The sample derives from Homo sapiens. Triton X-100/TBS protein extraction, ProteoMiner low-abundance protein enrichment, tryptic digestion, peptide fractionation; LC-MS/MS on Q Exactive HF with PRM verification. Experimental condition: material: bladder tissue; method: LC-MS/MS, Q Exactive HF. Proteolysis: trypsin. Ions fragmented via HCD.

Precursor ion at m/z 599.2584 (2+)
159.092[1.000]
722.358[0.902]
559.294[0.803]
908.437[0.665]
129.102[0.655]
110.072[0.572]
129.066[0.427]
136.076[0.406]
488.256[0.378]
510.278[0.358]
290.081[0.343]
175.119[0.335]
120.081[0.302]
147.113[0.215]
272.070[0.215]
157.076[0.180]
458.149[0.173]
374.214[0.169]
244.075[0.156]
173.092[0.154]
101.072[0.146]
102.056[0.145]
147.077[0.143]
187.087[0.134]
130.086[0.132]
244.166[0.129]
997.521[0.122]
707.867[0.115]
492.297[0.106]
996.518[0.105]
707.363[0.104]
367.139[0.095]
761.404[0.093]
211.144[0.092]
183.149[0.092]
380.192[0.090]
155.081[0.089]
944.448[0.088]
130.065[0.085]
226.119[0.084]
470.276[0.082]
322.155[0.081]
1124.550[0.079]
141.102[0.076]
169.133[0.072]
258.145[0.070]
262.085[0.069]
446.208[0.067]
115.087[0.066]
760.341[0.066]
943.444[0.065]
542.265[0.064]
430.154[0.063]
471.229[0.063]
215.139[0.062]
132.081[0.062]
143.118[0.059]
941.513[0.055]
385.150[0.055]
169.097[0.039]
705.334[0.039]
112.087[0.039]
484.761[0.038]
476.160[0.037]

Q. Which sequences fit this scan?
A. EC[Carbamidomethyl]WYANGAAR (confidence 99%)

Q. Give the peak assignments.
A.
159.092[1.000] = imm(W)
722.358[0.902] = y7
559.294[0.803] = y6
908.437[0.665] = y8
129.102[0.655] = unassigned
110.072[0.572] = unassigned
129.066[0.427] = internal-GA
136.076[0.406] = imm(Y)
488.256[0.378] = y5
510.278[0.358] = unassigned
290.081[0.343] = b2
175.119[0.335] = y1
120.081[0.302] = unassigned
147.113[0.215] = unassigned
272.070[0.215] = b2-H2O
157.076[0.180] = unassigned
458.149[0.173] = b3-H2O
374.214[0.169] = y4
244.075[0.156] = unassigned
173.092[0.154] = unassigned
101.072[0.146] = internal-GA-CO
102.056[0.145] = a1
147.077[0.143] = unassigned
187.087[0.134] = unassigned
130.086[0.132] = unassigned
244.166[0.129] = unassigned
997.521[0.122] = unassigned
707.867[0.115] = unassigned
492.297[0.106] = unassigned
996.518[0.105] = unassigned
707.363[0.104] = unassigned
367.139[0.095] = unassigned
761.404[0.093] = unassigned
211.144[0.092] = unassigned
183.149[0.092] = unassigned
380.192[0.090] = unassigned
155.081[0.089] = unassigned
944.448[0.088] = unassigned
130.065[0.085] = unassigned
226.119[0.084] = unassigned
470.276[0.082] = unassigned
322.155[0.081] = unassigned
1124.550[0.079] = unassigned
141.102[0.076] = unassigned
169.133[0.072] = unassigned
258.145[0.070] = unassigned
262.085[0.069] = a2
446.208[0.067] = y8-NH3²⁺
115.087[0.066] = unassigned
760.341[0.066] = unassigned
943.444[0.065] = unassigned
542.265[0.064] = y6-NH3
430.154[0.063] = unassigned
471.229[0.063] = y5-NH3
215.139[0.062] = unassigned
132.081[0.062] = unassigned
143.118[0.059] = unassigned
941.513[0.055] = unassigned
385.150[0.055] = unassigned
169.097[0.039] = unassigned
705.334[0.039] = y7-NH3
112.087[0.039] = imm(R-NH3)
484.761[0.038] = unassigned
476.160[0.037] = b3

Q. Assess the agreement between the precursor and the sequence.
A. The theoretical value, m/z 599.2589, yields a relative error of -0.9 ppm.

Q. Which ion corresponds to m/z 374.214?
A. It is y4 at m/z 374.214: the last 4 residues (GAAR), charge 1+.

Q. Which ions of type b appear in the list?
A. b2 and b3.